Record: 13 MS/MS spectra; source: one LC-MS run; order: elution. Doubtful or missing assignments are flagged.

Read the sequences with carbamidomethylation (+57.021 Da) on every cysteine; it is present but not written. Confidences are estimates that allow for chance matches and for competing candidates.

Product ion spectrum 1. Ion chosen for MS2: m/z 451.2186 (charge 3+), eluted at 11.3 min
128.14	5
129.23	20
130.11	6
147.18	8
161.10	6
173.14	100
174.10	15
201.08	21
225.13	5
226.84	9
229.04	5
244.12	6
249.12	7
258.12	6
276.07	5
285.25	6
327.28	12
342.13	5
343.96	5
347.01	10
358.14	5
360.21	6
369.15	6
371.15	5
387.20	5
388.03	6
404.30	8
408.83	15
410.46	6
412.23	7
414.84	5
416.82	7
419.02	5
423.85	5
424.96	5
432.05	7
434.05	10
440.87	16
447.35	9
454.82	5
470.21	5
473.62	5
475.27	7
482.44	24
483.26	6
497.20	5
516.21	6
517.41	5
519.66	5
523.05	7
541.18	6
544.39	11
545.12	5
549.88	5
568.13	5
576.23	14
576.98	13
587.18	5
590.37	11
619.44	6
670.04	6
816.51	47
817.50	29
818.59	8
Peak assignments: 147.18 = y1; 276.07 = y2; 347.01 = y3; 475.27 = y4; 590.37 = y5; 360.21 = y6++; 816.51 = y7; 408.83 = y7++; 482.44 = y8++; 576.23 = y10++; 201.08 = b2; 129.23 = y1-H2O; 173.14 = a2; 817.50 = y7 13C
Match: TVSTM(+15.99)PEDKAEK (almost certain, 99%)
Modified residues: oxidation on M5; Molecular formula: C55H94N14O23S; Bond coverage: 9 of 11; Precursor neutral mass: 1350.634 Da

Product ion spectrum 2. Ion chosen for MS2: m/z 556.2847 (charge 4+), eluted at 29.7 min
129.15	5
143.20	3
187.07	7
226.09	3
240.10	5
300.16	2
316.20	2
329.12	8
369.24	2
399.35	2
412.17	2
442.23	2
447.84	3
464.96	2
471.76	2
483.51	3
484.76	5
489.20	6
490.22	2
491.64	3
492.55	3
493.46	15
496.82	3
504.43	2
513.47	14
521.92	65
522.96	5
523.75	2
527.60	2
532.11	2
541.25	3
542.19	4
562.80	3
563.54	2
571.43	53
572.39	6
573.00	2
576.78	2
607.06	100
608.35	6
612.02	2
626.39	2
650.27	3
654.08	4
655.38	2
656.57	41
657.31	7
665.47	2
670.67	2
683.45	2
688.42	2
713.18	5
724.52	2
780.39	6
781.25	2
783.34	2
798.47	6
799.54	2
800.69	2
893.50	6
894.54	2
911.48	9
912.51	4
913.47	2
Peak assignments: 489.20 = y4; 493.46 = y9++; 521.92 = y10++; 571.43 = y11++; 607.06 = y12++; 656.57 = y13++; 713.18 = y14++; 798.47 = b7; 911.48 = b8; 240.10 = b2-H2O; 780.39 = b7-H2O; 893.50 = b8-H2O; 490.22 = y4 13C; 781.25 = b7-H2O 13C; 799.54 = b7 13C; 912.51 = b8 13C
Match: EKPQEGEIVAVGPGARDEQGR (almost certain, 99%)
Modified residues: none; Molecular formula: C92H152N30O34; Bond coverage: 7 of 20; Precursor neutral mass: 2221.110 Da

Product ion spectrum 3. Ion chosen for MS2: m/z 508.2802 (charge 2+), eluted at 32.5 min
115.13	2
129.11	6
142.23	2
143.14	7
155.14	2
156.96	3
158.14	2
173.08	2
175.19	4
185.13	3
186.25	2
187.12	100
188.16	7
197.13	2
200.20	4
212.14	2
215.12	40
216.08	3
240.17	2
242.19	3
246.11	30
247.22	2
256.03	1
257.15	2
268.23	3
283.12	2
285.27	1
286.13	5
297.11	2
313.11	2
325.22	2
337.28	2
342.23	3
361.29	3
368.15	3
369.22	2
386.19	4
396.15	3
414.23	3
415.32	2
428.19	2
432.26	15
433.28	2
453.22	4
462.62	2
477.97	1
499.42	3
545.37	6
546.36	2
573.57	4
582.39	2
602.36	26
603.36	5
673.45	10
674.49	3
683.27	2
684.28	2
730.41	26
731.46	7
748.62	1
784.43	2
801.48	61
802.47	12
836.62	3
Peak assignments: 175.19 = y1; 246.11 = y2; 361.29 = y3; 432.26 = y4; 545.37 = y5; 602.36 = y6; 673.45 = y7; 730.41 = y8; 801.48 = y9; 215.12 = b2; 286.13 = b3; 268.23 = b3-H2O; 453.22 = b6-H2O; 187.12 = a2; 499.42 = p-H2O++; 433.28 = y4 13C; 546.36 = y5 13C; 603.36 = y6 13C; 674.49 = y7 13C; 731.46 = y8 13C; 802.47 = y9 13C
Match: TLAGAGIADAR (almost certain, 99%)
Modified residues: none; Molecular formula: C42H74N14O15; Bond coverage: 9 of 10; Precursor neutral mass: 1014.546 Da

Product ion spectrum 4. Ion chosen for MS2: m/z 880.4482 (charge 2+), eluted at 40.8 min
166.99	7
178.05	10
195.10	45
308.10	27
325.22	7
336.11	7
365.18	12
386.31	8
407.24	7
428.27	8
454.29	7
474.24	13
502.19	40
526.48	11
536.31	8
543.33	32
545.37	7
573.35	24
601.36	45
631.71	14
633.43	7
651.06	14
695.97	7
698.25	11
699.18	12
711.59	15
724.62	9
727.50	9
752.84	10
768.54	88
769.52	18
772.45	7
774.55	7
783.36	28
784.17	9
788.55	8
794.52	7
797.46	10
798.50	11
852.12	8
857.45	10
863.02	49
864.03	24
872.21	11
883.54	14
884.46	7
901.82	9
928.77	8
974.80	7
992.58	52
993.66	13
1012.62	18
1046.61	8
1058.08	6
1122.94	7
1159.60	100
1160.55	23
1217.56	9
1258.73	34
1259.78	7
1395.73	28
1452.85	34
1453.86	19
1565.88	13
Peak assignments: 543.33 = y5; 711.59 = y7; 768.54 = y8; 883.54 = y9; 1012.62 = y10; 1159.60 = y11; 1258.73 = y12; 1395.73 = y13; 1452.85 = y14; 1565.88 = y15; 783.36 = y15++; 852.12 = y16++; 195.10 = b2; 308.10 = b3; 365.18 = b4; 502.19 = b5; 601.36 = b6; 992.58 = b9; 1217.56 = b12; 428.27 = y4-H2O; 526.48 = y5-NH3; 774.55 = y15-H2O++; 166.99 = a2; 474.24 = a5; 573.35 = a6; 769.52 = y8 13C; 884.46 = y9 13C; 993.66 = b9 13C; 1160.55 = y11 13C; 1259.78 = y12 13C; 1453.86 = y14 13C
Match: GHLGHVFEDGPAPTGLR (almost certain, 99%)
Modified residues: none; Molecular formula: C78H118N24O23; Bond coverage: 11 of 16; Precursor neutral mass: 1758.882 Da

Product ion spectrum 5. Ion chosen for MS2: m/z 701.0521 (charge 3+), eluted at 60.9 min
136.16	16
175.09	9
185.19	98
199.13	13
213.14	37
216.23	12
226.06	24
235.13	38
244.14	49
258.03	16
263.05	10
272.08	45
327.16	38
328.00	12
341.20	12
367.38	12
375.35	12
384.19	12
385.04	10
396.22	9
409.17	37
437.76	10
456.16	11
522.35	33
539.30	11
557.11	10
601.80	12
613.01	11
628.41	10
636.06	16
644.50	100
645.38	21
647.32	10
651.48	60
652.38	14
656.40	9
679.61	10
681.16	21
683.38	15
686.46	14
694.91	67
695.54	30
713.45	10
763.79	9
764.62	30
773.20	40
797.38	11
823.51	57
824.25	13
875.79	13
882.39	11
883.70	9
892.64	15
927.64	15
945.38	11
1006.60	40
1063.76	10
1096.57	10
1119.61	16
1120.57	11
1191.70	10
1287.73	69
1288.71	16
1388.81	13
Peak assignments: 175.09 = y1; 272.08 = y2; 409.17 = y3; 522.35 = y4; 651.48 = y5; 892.64 = y7; 1006.60 = y8; 1119.61 = y9; 1287.73 = y11; 644.50 = y11++; 1388.81 = y12; 694.91 = y12++; 773.20 = y14++; 823.51 = y15++; 945.38 = y17++; 213.14 = b2; 327.16 = b3; 557.11 = b5; 713.45 = b7; 797.38 = b8-NH3; 1191.70 = b12-H2O; 185.19 = a2; 456.16 = b4 or b9++; 539.30 = b5-H2O or b11-H2O++; 764.62 = y6 or y14-NH3++; 652.38 = y5 13C; 1120.57 = y9 13C; 1288.71 = y11 13C
Match: LVNETGVTPALNQIELHPR (almost certain, 99%)
Modified residues: none; Molecular formula: C92H153N27O29; Bond coverage: 14 of 18; Precursor neutral mass: 2100.134 Da

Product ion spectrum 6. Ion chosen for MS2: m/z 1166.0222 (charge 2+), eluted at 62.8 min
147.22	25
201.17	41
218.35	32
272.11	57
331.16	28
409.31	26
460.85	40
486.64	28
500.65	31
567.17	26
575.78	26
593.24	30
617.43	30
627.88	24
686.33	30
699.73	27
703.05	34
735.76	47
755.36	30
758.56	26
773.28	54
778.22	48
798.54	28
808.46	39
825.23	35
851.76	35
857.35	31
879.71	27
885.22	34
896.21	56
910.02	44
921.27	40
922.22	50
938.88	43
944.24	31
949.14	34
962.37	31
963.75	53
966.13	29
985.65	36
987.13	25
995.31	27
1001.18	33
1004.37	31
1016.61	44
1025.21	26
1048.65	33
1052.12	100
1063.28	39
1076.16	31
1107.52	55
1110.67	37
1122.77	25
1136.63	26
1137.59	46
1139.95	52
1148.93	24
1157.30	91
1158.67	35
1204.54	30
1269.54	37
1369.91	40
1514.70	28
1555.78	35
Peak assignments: 147.22 = y1; 218.35 = y2; 331.16 = y3; 1137.59 = y10; 1369.91 = y12; 1555.78 = y13; 1016.61 = y18++; 1052.12 = y19++; 962.37 = b9; 1063.28 = b10; 798.54 = y7-H2O; 201.17 = a2; 272.11 = a3; 1157.30 = p-H2O++
Match: DIAGCSGDWTMGTYREEAIAK (highly likely, 90%)
Modified residues: only the fixed ones; Molecular formula: C98H151N27O35S2; Bond coverage: 9 of 20; Precursor neutral mass: 2330.030 Da

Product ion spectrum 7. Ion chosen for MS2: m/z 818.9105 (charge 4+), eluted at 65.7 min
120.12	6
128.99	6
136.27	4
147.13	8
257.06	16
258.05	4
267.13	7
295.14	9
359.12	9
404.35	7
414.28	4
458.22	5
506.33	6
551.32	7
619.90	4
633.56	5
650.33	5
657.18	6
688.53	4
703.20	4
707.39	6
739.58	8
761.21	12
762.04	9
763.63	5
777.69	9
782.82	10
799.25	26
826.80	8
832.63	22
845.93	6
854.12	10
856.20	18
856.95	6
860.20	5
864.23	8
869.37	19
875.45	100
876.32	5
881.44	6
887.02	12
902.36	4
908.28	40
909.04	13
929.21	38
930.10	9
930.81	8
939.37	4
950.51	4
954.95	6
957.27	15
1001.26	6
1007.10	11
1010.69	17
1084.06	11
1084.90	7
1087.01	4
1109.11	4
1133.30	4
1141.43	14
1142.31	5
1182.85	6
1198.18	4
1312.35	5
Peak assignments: 147.13 = y1; 739.58 = y13++; 929.21 = y17++; 1010.69 = y18++; 1084.06 = y19++; 1141.43 = y20++; 832.63 = y22+++; 856.20 = y23+++; 1312.35 = y24++; 875.45 = y24+++; 908.28 = y25+++; 957.27 = y26+++; 257.06 = b3; 404.35 = b4; 551.32 = b5; 650.33 = b6; 707.39 = b7; 887.02 = b24+++; 761.21 = y20+++ or b8-NH3; 120.12 = imm. F; 136.27 = imm. Y
Match: AGQFFVGATLNM(+15.99)YPGPKGDRQNYEGLGQIK (highly likely, 90%)
Modified residues: oxidation on M12; Molecular formula: C146H222N40O44S; Bond coverage: 13 of 29; Precursor neutral mass: 3271.613 Da

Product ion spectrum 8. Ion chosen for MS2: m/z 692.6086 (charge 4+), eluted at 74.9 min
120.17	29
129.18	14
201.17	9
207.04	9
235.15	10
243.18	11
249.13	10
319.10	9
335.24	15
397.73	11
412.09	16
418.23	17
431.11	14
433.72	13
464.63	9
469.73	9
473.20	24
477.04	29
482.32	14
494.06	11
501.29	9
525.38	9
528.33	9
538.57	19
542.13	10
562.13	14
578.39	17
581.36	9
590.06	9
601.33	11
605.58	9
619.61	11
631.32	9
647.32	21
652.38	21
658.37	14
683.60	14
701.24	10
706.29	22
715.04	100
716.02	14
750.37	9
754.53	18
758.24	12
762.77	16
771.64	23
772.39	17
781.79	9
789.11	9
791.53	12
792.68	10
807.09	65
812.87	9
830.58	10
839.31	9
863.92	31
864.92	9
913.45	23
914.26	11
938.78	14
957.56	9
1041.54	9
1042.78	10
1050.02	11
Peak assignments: 335.24 = y3; 482.32 = y4; 652.38 = y6; 913.45 = y8; 715.04 = b13++; 771.64 = b14++; 807.09 = b15++; 863.92 = b16++; 578.39 = y10++ or y5-NH3; 120.17 = imm. F; 914.26 = y8 13C
Match: NPAELPHRELGVDIALECTGIFTSK (highly likely, 90%)
Modified residues: only the fixed ones; Molecular formula: C121H195N33O39S; Bond coverage: 8 of 24; Precursor neutral mass: 2766.405 Da

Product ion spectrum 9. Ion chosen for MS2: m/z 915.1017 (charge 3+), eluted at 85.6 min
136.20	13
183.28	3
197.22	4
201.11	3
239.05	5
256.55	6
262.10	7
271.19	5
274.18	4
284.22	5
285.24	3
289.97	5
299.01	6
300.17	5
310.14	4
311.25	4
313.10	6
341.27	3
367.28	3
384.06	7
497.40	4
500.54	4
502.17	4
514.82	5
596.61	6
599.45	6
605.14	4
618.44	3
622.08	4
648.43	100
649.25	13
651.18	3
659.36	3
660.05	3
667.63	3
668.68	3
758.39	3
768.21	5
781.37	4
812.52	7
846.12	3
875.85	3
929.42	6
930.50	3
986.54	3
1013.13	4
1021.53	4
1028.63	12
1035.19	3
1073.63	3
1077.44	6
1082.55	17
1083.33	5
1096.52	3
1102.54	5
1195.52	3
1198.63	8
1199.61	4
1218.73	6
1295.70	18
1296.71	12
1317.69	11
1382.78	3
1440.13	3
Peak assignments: 986.54 = y8; 1198.63 = y10; 1295.70 = y11; 648.43 = y11++; 497.40 = b4; 929.42 = b8; 1028.63 = b9; 514.82 = b9++; 1317.69 = b12-H2O; 136.20 = imm. Y; 930.50 = b8 13C; 1199.61 = y10 13C; 1296.71 = y11 13C
Match: FLHVSTDEVYGSLPPDAFFTEESR (highly likely, 90%)
Modified residues: none; Molecular formula: C125H179N29O41; Bond coverage: 6 of 23; Precursor neutral mass: 2742.283 Da

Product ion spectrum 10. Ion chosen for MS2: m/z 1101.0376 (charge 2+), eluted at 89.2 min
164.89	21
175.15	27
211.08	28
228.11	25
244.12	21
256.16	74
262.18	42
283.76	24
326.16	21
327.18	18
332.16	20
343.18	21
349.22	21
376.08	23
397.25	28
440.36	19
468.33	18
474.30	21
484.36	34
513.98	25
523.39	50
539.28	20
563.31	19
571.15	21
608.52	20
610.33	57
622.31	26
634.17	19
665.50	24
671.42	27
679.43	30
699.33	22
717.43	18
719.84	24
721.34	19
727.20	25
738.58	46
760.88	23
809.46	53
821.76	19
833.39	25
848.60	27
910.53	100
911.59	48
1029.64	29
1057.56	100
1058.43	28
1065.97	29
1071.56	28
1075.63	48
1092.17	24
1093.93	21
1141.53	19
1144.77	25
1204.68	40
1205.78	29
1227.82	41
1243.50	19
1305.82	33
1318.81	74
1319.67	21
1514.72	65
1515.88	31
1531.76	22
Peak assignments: 175.15 = y1; 262.18 = y2; 523.39 = y4; 610.33 = y5; 738.58 = y6; 809.46 = y7; 910.53 = y8; 1057.56 = y9; 1204.68 = y10; 1318.81 = y11; 1514.72 = y13; 1144.77 = b11; 244.12 = y2-H2O; 721.34 = y6-NH3; 256.16 = b3-H2O; 440.36 = b5-H2O; 1092.17 = p-H2O++; 911.59 = y8 13C; 1058.43 = y9 13C; 1205.78 = y10 13C; 1319.67 = y11 13C; 1515.88 = y13 13C
Match: VSSALDNPVNFFTAQSFNSR (almost certain, 99%)
Modified residues: none; Molecular formula: C97H145N27O32; Bond coverage: 11 of 19; Precursor neutral mass: 2200.061 Da

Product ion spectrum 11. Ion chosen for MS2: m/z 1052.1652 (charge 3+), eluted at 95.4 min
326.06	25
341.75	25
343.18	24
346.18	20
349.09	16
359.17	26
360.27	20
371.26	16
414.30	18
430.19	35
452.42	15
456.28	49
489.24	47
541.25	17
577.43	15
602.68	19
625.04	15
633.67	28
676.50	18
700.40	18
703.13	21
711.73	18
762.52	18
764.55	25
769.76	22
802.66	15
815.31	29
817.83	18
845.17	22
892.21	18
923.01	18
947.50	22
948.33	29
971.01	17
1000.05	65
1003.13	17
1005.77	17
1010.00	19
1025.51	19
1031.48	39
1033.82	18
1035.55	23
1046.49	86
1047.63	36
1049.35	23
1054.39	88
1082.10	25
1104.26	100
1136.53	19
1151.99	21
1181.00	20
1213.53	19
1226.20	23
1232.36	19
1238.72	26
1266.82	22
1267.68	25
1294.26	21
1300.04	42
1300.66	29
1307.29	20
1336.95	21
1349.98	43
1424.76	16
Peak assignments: 489.24 = y4; 1238.72 = y10; 762.52 = y13++; 1104.26 = y19++; 1226.20 = y21++; 1300.04 = y22++; 359.17 = b3; 948.33 = b8; 1049.35 = b9; 845.17 = b15++; 430.19 = a4; 947.50 = y8 or y16++; 1031.48 = b18-H2O++ or b9-H2O; 1046.49 = p-H2O+++
Match: WGDVVM(+15.99)MLTPDELQGDIYKESLEPNMK (more likely than not, 80%) or WGDVVMM(+15.99)LTPDELQGDIYKESLEPNMK (less likely, 10%)
Same sequence; the site is what is uncertain.
Precursor neutral mass: 3153.474 Da

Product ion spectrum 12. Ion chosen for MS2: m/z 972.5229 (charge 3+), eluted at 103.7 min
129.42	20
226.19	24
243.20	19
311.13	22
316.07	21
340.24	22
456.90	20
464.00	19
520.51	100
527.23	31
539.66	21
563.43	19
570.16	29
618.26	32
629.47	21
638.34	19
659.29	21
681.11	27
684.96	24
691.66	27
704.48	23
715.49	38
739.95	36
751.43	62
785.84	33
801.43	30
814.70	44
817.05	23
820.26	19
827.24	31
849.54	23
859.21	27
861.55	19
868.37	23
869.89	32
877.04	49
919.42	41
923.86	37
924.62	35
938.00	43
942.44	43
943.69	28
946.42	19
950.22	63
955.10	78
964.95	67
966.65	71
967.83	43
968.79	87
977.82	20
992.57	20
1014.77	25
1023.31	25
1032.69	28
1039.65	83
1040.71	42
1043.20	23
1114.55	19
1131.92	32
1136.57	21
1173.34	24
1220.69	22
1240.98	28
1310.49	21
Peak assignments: 527.23 = y5; 715.49 = y7; 814.70 = y8; 942.44 = y10; 1039.65 = y11; 520.51 = y11++; 563.43 = b6-H2O; 1032.69 = b11-H2O; 966.65 = p-H2O+++; 1040.71 = y11 13C
Match: PAPTTIDLIGAPIEIGTSEPGAVMGPAALR (about even, 60%)
Precursor neutral mass: 2914.547 Da

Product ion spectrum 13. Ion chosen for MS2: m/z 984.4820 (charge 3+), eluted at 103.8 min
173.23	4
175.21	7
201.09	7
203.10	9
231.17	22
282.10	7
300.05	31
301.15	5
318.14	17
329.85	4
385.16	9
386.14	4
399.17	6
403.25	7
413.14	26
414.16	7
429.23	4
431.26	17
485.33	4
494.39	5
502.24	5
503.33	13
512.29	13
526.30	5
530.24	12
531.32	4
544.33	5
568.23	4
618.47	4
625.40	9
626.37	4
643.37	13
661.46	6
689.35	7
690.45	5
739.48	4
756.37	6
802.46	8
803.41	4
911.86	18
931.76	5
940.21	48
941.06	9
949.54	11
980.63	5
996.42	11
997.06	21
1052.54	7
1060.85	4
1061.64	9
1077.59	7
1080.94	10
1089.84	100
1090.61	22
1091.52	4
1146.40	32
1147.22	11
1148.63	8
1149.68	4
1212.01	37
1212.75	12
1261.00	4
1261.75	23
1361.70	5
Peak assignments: 175.21 = y1; 503.33 = y4; 618.47 = y5; 689.35 = y6; 949.54 = y8; 1077.59 = y9; 1148.63 = y10; 739.48 = y13++; 911.86 = y17++; 940.21 = y18++; 996.42 = y19++; 1089.84 = y21++; 1146.40 = y22++; 1212.01 = y23++; 231.17 = b2; 318.14 = b3; 431.26 = b4; 530.24 = b5; 661.46 = b6; 485.33 = y4-H2O; 300.05 = b3-H2O; 413.14 = b4-H2O; 512.29 = b5-H2O; 643.37 = b6-H2O; 756.37 = b7-H2O; 203.10 = a2; 403.25 = a4; 414.16 = b4-H2O 13C; 531.32 = b5 13C; 1149.68 = y10 13C
Match: TESIVMIGEIGGSAEEEAAQFLADEAKR (almost certain, 99%)
Modified residues: none; Molecular formula: C125H203N33O47S; Bond coverage: 17 of 27; Precursor neutral mass: 2950.424 Da

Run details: Sample species: Methylorubrum extorquens PA1. The sample: strain: PA1; material: bacterial cells. The sample was digested using trypsin. Measured on Orbitrap Fusion (HCD). Expect fragment mass errors of up to 0.5 m/z.